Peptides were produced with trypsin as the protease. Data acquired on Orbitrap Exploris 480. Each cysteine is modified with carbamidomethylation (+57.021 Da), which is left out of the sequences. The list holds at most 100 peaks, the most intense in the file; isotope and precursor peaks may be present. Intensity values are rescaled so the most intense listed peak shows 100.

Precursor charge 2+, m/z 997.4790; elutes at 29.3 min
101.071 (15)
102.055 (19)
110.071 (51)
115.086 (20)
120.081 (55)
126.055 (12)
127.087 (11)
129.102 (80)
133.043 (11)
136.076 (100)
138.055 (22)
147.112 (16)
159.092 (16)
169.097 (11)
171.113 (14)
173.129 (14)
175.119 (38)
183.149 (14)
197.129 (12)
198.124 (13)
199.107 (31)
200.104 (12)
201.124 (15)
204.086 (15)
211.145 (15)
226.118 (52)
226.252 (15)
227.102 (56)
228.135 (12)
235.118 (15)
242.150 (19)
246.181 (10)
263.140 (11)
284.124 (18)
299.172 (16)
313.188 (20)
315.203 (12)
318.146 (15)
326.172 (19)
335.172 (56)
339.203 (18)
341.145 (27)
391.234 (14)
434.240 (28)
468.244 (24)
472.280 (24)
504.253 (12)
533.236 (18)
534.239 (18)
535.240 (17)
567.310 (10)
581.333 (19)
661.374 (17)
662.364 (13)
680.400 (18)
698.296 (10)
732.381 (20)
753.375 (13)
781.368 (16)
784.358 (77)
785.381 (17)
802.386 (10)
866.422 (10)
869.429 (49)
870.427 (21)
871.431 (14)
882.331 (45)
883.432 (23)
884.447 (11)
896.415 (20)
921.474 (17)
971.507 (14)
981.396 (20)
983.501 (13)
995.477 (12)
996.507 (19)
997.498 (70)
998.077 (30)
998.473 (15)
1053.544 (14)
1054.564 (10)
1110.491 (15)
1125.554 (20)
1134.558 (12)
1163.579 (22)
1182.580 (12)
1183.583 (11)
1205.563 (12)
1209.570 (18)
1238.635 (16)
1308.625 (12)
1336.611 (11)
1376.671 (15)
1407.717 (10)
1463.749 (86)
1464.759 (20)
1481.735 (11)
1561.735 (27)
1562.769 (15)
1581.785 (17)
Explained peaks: 147.11 -> y1+ +K, 246.18 -> y2+ +V, 472.28 -> y4+ +PE, 896.42 -> y8+, 995.48 -> y9+ +V, 1110.49 -> y10+ +D, 1209.57 -> y11+ +V, 1308.63 -> y12+ +V, 1407.72 -> y13+ +V, 784.36 -> y14++ +C, 227.10 -> b2+ +PE, 326.17 -> b3+ +V, 785.38 -> b7+, 884.45 -> b8+ +V, 129.10 -> y1-H2O+, 199.11 -> a2+, 102.06 -> E immonium, 110.07 -> H immonium, 133.04 -> C(cam) immonium
Interpretation: PEVTCVVVDVGHDDPEVK (95%)
Chemical formula: C85H136N22O31S
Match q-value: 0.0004
Precursor neutral mass: 1992.943 Da
Termini: one end was not made by the enzyme